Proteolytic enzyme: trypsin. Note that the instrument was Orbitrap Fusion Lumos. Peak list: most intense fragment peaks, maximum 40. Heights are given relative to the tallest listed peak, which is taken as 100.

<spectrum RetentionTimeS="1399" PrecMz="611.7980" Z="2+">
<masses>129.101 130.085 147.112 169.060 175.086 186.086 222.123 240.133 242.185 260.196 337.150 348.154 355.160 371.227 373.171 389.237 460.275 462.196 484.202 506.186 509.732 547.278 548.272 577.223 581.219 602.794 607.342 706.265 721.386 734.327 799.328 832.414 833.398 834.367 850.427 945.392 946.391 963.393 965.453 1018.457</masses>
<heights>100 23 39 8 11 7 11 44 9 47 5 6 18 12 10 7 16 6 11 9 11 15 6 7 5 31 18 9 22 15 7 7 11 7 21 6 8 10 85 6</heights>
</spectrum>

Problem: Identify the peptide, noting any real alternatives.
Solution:
1. EKDENFAEIK | firm, 99%

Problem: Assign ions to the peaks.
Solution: y1-H2O+ at 129.101 | y1-NH3+ at 130.085 | y1+ at 147.112 | b2-H2O+ at 240.133 | y2-H2O+ at 242.185 | y2+ at 260.196 | internal-FAE at 348.154 | b3-H2O+ at 355.160 | y3-H2O+ at 371.227 | b3+ at 373.171 | y3+ at 389.237 | y4+ at 460.275 | internal-ENFA at 462.196 | b4-H2O+ at 484.202 | internal-DENF at 506.186 | y9++ at 547.278 | prec-H2O++ at 602.794 | y5+ at 607.342 | y6+ at 721.386 | y7-H2O+ at 832.414 | y7-NH3+ at 833.398 | b7+ at 834.367 | y7+ at 850.427 | b8-H2O+ at 945.392 | b8+ at 963.393 | y8+ at 965.453